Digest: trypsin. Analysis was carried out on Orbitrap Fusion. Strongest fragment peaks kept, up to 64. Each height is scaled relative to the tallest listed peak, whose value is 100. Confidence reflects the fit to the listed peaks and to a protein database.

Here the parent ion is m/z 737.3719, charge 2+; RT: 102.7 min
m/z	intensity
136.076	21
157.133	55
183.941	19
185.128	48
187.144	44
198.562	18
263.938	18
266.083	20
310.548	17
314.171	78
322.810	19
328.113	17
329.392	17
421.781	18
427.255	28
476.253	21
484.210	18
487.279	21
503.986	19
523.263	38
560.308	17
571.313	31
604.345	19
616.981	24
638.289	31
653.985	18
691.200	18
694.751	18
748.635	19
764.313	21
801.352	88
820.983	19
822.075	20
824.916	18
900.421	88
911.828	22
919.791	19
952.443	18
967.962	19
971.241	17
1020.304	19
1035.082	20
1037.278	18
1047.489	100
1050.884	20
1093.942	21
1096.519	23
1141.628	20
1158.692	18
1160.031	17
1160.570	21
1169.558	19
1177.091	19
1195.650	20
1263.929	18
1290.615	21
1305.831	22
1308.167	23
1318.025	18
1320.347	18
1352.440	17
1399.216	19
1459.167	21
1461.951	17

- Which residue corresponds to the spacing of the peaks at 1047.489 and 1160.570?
  They sit 113.081 apart, and that matches leucine or isoleucine (L/I) (residue mass 113.084).

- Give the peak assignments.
  - 136.076: imm(Y)
- 157.133: a2
- 185.128: b2
- 314.171: b3
- 427.255: b4
- 523.263: y4
- 638.289: y5
- 801.352: y6
- 900.421: y7
- 1047.489: y8
- 1160.570: y9

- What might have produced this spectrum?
  IAELFVYDNFSR - confident

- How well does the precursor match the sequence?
  Calc. m/z 737.3723, error -0.5 ppm.

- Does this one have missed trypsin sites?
  The peptide contains none.

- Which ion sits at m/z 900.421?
  The peak at m/z 900.421 is y7: the last 7 residues (VYDNFSR), charge 1+.